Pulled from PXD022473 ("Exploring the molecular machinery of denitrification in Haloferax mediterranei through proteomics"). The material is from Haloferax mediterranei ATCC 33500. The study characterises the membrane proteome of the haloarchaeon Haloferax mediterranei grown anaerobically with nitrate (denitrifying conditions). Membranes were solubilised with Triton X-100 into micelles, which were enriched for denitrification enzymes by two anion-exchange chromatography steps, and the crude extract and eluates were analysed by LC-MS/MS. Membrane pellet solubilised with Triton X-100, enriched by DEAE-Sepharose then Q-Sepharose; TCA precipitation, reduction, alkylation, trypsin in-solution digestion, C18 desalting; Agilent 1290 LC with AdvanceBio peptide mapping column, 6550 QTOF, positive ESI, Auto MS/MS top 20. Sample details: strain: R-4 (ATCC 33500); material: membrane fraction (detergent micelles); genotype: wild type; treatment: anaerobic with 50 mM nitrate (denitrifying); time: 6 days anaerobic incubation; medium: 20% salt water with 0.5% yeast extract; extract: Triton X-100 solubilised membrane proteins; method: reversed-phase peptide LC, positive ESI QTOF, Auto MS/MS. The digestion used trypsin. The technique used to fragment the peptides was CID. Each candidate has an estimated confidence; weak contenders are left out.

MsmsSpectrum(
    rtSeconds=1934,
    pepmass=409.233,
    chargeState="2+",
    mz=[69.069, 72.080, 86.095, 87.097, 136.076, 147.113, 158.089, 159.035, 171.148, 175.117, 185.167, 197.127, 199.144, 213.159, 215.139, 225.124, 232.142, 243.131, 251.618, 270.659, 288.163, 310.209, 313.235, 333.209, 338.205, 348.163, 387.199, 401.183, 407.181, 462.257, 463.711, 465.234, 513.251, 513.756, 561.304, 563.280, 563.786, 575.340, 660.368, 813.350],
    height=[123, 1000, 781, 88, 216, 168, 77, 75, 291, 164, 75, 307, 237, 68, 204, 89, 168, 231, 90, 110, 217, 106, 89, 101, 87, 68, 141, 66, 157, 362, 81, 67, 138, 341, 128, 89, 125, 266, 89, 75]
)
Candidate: EILESVK, 90%
Formula: C36H64N8O13; Explained intensity: 46%; Cleavages seen: 4 of 6; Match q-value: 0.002; Protein: acetate--CoA ligase (ADP-forming) (HFX_0998, I3R3A6); Residues: 468-474; Species: Haloferax mediterranei
Annotated peaks: 72.08 is imm. V; 86.10 is imm. L/I; 87.10 is imm. L/I isotope; 147.11 is y1; 215.14 is a2; 225.12 is b2-H2O; 243.13 is b2; 333.21 is y3; 338.21 is b3-H2O; 462.26 is y4; 575.34 is y5